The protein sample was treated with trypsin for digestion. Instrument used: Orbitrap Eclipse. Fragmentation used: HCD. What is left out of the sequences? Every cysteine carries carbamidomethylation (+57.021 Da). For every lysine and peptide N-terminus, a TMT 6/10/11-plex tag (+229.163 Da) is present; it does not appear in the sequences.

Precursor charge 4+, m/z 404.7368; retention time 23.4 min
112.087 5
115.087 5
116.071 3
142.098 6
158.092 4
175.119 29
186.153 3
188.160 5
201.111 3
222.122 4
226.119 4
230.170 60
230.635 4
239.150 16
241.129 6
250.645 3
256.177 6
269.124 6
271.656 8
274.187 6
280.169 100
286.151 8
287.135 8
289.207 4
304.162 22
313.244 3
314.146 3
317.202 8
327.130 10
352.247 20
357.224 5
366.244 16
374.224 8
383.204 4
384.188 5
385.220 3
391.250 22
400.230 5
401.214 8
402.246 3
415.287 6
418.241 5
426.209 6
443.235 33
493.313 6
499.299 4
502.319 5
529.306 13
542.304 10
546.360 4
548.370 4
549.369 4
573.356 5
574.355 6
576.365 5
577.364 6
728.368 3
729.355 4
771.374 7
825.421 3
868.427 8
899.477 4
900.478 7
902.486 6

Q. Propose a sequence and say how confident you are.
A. SGKPGGDVRER 99%

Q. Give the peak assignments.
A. 112.087 immonium R-NH3 | 158.092 y1-NH3+ | 175.119 y1+ | 222.122 y3-NH3++ | 230.170 whole tag | 230.635 y3++ | 256.177 int VR | 271.656 y4-NH3++ | 280.169 y4++ | 286.151 y2-H2O+ | 287.135 y2-NH3+ | 289.207 a1+ | 304.162 y2+ | 317.202 b1+ | 327.130 int PGGD | 366.244 b3++ | 374.224 b2+ | 385.220 int VRE | 400.230 precursor-H2O++++ | 415.287 int GK | 443.235 y8++ | 529.306 b7++ | 542.304 y4-NH3+ | 771.374 y7-NH3+ | 868.427 y8-NH3+

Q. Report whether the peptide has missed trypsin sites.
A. The missed-cleavage count is 1, with no cut after R9.

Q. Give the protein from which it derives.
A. Succinyl-CoA:3-ketoacid coenzyme A transferase 1, mitochondrial (Oxct1, Q9D0K2), residues 294 to 304.

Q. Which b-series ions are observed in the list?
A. b1, b2, b3 and b7.